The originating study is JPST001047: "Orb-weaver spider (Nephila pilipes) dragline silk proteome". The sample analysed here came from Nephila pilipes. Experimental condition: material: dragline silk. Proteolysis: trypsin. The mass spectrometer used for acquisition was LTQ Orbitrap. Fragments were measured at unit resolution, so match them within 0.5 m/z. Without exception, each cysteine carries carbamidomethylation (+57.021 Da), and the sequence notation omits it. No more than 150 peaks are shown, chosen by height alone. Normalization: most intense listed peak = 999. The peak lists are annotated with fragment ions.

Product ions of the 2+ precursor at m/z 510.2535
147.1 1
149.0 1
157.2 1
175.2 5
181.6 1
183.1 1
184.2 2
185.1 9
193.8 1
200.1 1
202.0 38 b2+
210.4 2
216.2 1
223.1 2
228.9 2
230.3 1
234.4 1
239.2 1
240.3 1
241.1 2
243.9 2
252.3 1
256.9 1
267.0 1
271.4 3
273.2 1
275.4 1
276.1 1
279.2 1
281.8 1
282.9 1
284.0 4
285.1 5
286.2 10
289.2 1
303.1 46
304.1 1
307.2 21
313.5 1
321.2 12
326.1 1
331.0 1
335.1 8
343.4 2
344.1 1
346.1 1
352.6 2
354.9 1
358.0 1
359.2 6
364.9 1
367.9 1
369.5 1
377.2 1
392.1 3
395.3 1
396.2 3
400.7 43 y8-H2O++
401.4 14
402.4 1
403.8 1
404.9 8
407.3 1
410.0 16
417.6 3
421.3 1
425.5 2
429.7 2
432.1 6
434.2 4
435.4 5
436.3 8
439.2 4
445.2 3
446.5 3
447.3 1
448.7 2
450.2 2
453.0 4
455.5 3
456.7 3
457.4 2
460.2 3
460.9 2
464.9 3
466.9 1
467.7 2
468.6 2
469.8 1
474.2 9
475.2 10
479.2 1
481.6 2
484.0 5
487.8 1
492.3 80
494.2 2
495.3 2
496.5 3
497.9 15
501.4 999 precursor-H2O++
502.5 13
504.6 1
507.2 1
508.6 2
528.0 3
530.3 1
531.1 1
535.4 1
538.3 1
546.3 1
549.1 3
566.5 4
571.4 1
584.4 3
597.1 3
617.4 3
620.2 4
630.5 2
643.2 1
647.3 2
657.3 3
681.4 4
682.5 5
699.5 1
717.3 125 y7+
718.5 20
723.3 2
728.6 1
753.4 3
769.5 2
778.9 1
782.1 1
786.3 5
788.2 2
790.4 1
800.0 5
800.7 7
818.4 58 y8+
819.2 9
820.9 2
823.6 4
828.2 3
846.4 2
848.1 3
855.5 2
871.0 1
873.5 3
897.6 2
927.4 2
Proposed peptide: SNTPLADSSK (prob. 0.75)
Precursor neutral mass: 1018.492 Da